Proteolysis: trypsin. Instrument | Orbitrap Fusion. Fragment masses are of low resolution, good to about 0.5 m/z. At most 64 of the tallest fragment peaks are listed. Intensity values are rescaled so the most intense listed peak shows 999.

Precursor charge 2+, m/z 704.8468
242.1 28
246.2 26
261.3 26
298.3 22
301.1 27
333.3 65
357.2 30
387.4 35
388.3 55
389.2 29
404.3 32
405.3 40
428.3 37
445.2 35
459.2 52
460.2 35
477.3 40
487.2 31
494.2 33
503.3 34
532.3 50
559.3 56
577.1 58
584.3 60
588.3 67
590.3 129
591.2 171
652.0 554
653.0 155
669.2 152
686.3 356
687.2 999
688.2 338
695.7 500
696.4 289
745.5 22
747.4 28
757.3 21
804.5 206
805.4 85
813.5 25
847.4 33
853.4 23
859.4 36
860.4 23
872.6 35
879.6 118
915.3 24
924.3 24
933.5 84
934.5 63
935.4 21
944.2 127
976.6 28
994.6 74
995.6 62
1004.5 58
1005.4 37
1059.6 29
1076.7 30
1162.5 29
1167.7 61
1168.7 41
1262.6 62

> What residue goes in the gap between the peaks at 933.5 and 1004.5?
Spacing 71.0 -> alanine (A), residue mass 71.0.

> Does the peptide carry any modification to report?
No, none to report.

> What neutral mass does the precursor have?
Applying (m/z − 1.00728) × 2 yields 1407.679 Da.

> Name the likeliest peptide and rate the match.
{"QLYAEGSQQAWK": "99%"}

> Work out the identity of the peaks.
242.1 (b2); 333.3 (y2); 388.3 (b3-NH3); 404.3 (y3); 405.3 (b3); 532.3 (y4); 588.3 (b5-NH3); 695.7 (p-H2O 2+); 747.4 (y6); 804.5 (y7); 805.4 (y7 iso1); 859.4 (b8-H2O); 933.5 (y8); 934.5 (y8 iso1); 1004.5 (y9); 1059.6 (b10-NH3); 1076.7 (b10); 1167.7 (y10); 1168.7 (y10 iso1); 1262.6 (b11)